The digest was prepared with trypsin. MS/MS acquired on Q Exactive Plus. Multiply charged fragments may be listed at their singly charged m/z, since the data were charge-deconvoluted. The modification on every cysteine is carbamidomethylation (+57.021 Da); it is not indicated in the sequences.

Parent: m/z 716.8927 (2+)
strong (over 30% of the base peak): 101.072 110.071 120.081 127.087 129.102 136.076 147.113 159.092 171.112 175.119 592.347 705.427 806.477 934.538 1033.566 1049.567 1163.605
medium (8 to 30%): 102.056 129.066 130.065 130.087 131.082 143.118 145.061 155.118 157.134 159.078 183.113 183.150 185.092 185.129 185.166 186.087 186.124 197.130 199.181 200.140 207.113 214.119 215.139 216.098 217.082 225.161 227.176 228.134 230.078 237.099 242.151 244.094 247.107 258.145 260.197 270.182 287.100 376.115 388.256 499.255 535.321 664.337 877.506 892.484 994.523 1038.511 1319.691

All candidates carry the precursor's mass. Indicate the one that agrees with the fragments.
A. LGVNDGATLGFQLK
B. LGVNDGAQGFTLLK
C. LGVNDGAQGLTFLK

Option A. Matches among the b and y ions: 15 for A, 11 for B and 11 for C.

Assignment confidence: 99%
Ions assigned: 1163.605 -> y11; 934.538 -> y9; 806.477 -> y7; 120.081 -> F immonium; 592.347 -> y5; 129.102 -> y1-H2O; 1049.567 -> y10; 171.112 -> b2; 147.113 -> y1; 705.427 -> y6; 101.072 -> Q immonium; 877.506 -> y8; 130.087 -> y1-NH3; 244.094 -> int DGA; 230.078 -> int ND; 388.256 -> y3; 143.118 -> a2; 260.197 -> y2; 270.182 -> b3; 499.255 -> b5; 215.139 -> int TL; 129.066 -> int GA; 242.151 -> int QL; 186.124 -> int VN-CO; 535.321 -> y4; 287.100 -> int NDG; 1319.691 -> y13; 197.130 -> int TL-H2O; 214.119 -> int VN